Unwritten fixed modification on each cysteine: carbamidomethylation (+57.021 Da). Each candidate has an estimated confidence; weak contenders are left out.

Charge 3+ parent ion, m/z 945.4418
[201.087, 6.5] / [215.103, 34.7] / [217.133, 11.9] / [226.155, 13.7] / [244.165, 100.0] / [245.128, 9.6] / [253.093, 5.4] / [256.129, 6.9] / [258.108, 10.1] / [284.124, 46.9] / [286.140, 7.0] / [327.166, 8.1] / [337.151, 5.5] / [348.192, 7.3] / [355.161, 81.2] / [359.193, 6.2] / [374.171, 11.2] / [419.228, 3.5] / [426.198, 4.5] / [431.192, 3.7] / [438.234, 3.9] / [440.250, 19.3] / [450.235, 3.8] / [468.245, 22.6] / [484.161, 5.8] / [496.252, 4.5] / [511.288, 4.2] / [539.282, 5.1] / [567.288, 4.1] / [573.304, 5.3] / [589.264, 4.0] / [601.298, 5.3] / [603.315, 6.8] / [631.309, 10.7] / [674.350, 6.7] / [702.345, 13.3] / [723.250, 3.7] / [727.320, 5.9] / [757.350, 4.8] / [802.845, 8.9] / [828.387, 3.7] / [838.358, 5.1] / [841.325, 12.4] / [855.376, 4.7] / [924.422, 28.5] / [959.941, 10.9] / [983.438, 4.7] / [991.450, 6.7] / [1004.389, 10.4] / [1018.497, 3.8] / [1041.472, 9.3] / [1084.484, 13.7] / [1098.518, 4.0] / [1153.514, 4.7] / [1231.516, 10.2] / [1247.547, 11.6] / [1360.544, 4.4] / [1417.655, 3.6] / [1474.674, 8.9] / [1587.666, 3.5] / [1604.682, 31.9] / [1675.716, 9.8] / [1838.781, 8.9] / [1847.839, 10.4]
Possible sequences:
  DVAPGEAIYAPFEGGLYTQQCAHDPK (prob. 99%)
Chemical formula: C126H184N32O41S | Calculated monoisotopic mass: 2833.3017 Da | Explained intensity: 70% | Bond coverage: 16 of 25 | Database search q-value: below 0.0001 | Species: Aliivibrio salmonicida | Order taken from the database: D1-V2, P4-I8, P11-G14, P25-K26
What each peak is:
244.165  y2+
355.161  y6-H2O++
284.124  int(PGE)
215.103  b2+
924.422  y16++
468.245  int(PGEAI)
226.155  y2-H2O+
1084.484  y9+
217.133  int(PF-CO)
1247.547  y10+
374.171  int(PFE)
959.941  y17++
631.309  int(PGEAIY)
1847.839  y16+
258.108  int(GEA)
245.128  int(PF)
1041.472  y18++
1474.674  b15+
348.192  int(AIY)
286.140  b3+
201.087  int(EA)
359.193  y3+
727.320  y6+
484.161  int(CAHD)
253.093  int(HD)
601.298  int(PFEGGL)
838.358  y7-NH3+
983.438  y8+
855.376  y7+
496.252  y4+
567.288  y5+
431.192  int(PFEG)
1417.655  b14+
419.228  int(AIYA)

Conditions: Origin (species): Aliivibrio salmonicida LFI1238. Experimental condition: strain: LFI1238; medium: minimal medium with 1% beta-chitin as sole carbon source; time: mid-exponential phase. The proteins underwent trypsin digestion. Mass spectrometer Q Exactive, fragmentation HCD.